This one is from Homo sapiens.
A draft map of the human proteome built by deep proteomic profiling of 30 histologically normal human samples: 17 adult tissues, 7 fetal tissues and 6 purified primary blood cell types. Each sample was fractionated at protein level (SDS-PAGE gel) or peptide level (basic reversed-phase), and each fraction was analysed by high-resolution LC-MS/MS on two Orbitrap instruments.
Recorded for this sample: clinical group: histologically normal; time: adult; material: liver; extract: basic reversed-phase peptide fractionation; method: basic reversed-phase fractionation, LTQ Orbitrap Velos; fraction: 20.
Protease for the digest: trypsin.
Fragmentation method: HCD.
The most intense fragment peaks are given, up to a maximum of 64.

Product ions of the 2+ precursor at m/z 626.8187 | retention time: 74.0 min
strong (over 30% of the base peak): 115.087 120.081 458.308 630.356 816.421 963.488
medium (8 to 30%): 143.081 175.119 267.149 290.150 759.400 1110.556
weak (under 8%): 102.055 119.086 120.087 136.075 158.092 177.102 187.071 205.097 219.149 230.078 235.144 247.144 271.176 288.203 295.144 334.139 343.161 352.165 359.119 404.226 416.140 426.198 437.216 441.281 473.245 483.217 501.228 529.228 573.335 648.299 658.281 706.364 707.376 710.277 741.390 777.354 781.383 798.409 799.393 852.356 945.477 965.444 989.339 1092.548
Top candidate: [Carbamyl]-VFFGEGDGIIR
Match confidence: 0.99
Formula: C57H85N15O17; Theoretical neutral mass: 1251.6248 Da; Intensity explained: 93%; Bonds covered: 10 of 10; Protein: Aldehyde oxidase (AOX1, Q06278); Location: 447-457; Measured neutral mass: 1251.623 Da; Residues whose order the peaks leave open: none
Peak assignments:
| m/z | ion |
|---|---|
| 175.12 | y(1)+ |
| 288.20 | y(2)+ |
| 458.31 | y(4)+ |
| 573.34 | y(5)+ |
| 630.36 | y(6)+ |
| 759.40 | y(7)+ |
| 816.42 | y(8)+ |
| 963.49 | y(9)+ |
| 1110.56 | y(10)+ |
| 143.08 | b(1)+ |
| 290.15 | b(2)+ |
| 437.22 | b(3)+ |
| 852.36 | b(8)+ |
| 965.44 | b(9)+ |
| 158.09 | y(1)-NH3+ |
| 271.18 | y(2)-NH3+ |
| 441.28 | y(4)-NH3+ |
| 741.39 | y(7)-H2O+ |
| 798.41 | y(8)-H2O+ |
| 799.39 | y(8)-NH3+ |
| 945.48 | y(9)-H2O+ |
| 473.25 | y(9)-H2O++ |
| 1092.55 | y(10)-H2O+ |
| 115.09 | a(1)+ |
| 177.10 | internal FG-CO |
| 187.07 | internal GE |
| 205.10 | internal FG |
| 230.08 | internal GDG |
| 267.15 | internal FF-CO |
| 295.14 | internal FF |
| 334.14 | internal FGE |
| 343.16 | internal GDGI |
| 352.17 | internal FFG |
| 359.12 | internal GEGD |
| 102.06 | imm(E) |
| 120.08 | imm(F) |